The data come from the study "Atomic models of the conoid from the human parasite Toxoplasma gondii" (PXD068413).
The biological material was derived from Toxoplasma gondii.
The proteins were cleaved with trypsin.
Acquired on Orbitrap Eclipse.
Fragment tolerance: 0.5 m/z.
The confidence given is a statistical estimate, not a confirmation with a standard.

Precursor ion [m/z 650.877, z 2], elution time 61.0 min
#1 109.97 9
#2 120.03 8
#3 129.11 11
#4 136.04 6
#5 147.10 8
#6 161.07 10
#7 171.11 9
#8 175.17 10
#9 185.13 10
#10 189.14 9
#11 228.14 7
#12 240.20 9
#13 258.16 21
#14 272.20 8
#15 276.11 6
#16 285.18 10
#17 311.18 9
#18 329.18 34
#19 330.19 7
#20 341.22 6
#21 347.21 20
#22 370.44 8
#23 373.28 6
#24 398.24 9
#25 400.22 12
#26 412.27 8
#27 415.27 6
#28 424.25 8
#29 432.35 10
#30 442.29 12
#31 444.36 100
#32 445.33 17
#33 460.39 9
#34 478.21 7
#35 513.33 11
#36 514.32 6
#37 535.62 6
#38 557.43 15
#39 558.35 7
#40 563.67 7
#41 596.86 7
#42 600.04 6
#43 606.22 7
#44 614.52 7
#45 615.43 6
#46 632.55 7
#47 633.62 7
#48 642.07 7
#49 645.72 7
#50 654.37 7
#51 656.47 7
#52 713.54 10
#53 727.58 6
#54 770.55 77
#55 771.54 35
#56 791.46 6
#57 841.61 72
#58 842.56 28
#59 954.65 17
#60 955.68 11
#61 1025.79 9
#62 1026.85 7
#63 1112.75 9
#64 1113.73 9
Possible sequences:
1) TSSALAGGVIPSIK: 99%
Modifications: none; Intensity explained: 69%; Bonds covered: 10 of 13; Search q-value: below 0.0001; Protein: Oxidoreductase, 2OG-Fe(II) oxygenase family protein (TGME49_290920, S8G8I7); Residues: 145-158; Observed mass: 1299.739 Da
Annotation: y4 = 444.36, y8 = 770.55, y9 = 841.61, y8 iso1 = 771.54, b4-18 = 329.18, y9 iso1 = 842.56, b3-18 = 258.16, b4 or y3 = 347.21, y10 = 954.65, y4 iso1 = 445.33, y5 = 557.43, b5-18 = 442.29, b6-18 = 513.33, y10 iso1 = 955.68, y1-18 = 129.11, y7 = 713.54, a5 = 432.35, a2 = 161.07, b2-18 = 171.11, b2 = 189.14, b5 = 460.39, y11 = 1025.79, y12 = 1112.75, y1 = 147.10, y6 = 656.47, prec-18^2 = 642.07, y11 iso1 = 1026.85, b3 = 276.11